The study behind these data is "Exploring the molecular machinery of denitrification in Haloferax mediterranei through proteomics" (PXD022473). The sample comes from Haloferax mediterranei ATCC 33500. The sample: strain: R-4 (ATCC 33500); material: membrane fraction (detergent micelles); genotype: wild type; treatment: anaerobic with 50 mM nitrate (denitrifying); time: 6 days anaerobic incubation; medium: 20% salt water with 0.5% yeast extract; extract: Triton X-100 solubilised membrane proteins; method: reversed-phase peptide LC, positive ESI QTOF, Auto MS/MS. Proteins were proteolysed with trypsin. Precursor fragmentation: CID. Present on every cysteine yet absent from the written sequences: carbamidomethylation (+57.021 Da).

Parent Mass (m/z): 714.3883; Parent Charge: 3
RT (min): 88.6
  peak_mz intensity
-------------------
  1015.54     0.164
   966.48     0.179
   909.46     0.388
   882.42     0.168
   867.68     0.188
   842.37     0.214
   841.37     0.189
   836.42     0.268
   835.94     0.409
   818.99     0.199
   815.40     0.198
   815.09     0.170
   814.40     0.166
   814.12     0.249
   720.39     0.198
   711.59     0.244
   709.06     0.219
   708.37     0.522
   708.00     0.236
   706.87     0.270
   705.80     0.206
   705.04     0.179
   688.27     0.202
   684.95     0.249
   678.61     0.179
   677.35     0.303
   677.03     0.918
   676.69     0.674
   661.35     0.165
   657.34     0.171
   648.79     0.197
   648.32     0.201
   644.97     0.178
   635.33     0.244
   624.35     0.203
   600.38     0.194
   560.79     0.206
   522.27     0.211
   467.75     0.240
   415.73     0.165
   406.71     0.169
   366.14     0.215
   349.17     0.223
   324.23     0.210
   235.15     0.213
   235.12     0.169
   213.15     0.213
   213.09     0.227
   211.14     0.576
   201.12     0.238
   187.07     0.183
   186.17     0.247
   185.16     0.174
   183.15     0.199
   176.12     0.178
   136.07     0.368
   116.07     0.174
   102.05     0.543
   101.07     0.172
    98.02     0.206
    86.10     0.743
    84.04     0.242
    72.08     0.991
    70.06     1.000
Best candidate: LPIFSGSGLPHNDLALQIAR plus a sodium ion in place of a proton (+21.982 Da), site not determined, 40%
Precursor neutral mass: 2140.143 Da
Peak identities:
70.06 P immonium
86.10 L/I immonium
101.07 Q immonium
183.15 a2
211.14 b2
324.23 b3
600.38 y5
635.33 y11++
676.69 y19+++
677.03 y19+++ iso1
708.37 precursor-H2O+++
720.39 y13++
835.94 y16++
909.46 y17++